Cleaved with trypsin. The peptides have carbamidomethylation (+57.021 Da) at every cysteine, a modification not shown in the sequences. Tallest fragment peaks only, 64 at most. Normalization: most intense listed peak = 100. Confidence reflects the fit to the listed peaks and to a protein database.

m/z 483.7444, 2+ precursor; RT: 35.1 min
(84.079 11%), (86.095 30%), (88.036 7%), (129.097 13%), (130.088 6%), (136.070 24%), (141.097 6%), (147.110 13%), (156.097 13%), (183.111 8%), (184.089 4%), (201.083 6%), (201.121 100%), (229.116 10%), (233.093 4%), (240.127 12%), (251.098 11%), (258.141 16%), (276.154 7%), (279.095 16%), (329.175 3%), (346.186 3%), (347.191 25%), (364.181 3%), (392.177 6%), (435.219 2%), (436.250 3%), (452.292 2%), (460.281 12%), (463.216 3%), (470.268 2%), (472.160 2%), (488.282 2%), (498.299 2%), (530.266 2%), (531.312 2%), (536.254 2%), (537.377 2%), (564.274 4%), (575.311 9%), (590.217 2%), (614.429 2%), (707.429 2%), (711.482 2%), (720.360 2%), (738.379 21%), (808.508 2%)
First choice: DIYDIAEK
ID confidence: almost certain, 98%
Alternatives: nothing close
Modifications: none
Elemental formula: C43H67N9O16
Matched intensity: 72%
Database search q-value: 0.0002
Peak annotations: a2 201.121, L/I immonium 86.095, y3 347.191, y6 738.379, y2-18 258.141, int. YD 279.095, y1 147.110, y4 460.281, K-17 immonium 84.079, int. YD-28 251.098, b2 229.116, y5 575.311, a1 88.036, y2 276.154, y1-17 130.088, int. AE 201.083, b3 392.177, y3-18 329.175, a3 364.181, int. YDIA 463.216, y6-18 720.360